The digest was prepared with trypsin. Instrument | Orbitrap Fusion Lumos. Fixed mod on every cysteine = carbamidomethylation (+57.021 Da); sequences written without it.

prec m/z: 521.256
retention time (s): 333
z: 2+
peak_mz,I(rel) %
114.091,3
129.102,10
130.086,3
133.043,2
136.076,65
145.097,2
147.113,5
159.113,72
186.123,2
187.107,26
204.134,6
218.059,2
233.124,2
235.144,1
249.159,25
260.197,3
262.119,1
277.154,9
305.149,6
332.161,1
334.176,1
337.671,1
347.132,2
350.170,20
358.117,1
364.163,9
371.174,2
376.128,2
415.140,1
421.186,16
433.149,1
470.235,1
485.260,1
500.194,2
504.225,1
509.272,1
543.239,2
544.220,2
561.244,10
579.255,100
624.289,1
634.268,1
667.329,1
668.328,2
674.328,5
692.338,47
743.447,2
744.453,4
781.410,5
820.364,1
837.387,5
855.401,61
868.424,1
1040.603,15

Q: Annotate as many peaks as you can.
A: 147.113: y1, 204.134: y2, 364.163: y3, 421.186: y4, 579.255: y6, 692.338: y7, 855.401: y8, 187.107: b2, 350.170: b3, 129.102: y1-18, 130.086: y1-17, 186.123: y2-18, 504.225: y5-18, 561.244: y6-18, 674.328: y7-18, 337.671: y7-18^2, 837.387: y8-18, 332.161: b3-18, 820.364: b8-18, 159.113: a2, 218.059: int. GC, 249.159: int. YL-28, 277.154: int. YL, 334.176: int. YLG, 376.128: int. GTGC, 133.043: imm C(cam), 136.076: imm Y

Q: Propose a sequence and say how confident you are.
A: SVYLGTGCGK, probability 0.99

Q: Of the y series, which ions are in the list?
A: y1, y2, y3, y4, y6, y7 and y8.

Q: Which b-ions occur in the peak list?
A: b2 and b3.

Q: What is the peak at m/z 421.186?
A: The peak at m/z 421.186 is the ion y4, which here means the last 4 residues (GCGK), charge 1+.